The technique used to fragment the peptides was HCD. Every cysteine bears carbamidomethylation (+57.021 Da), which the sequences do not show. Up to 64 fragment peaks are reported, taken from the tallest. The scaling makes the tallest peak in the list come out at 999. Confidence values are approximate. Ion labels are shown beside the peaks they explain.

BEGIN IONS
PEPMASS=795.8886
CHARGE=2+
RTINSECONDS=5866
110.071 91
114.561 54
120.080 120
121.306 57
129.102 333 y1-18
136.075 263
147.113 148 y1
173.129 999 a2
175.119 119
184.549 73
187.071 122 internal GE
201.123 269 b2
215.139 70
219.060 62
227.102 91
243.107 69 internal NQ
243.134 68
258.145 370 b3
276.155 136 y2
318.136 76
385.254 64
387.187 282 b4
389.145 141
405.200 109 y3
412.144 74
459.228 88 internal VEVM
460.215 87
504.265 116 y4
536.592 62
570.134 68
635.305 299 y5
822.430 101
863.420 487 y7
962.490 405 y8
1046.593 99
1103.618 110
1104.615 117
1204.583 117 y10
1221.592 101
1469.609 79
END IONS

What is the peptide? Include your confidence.
SIGENQVEVMVEEK
ID confidence: 99%
Alternative assignments: n/a

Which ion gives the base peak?
mz=173.129; ion=a2; description=the first 2 residues (SI), charge 1+, minus CO

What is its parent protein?
Caldesmon (CALD1, Q05682), residues 202 to 215.

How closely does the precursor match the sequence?
The theoretical value, m/z 795.8876, yields a relative error of +1.2 ppm.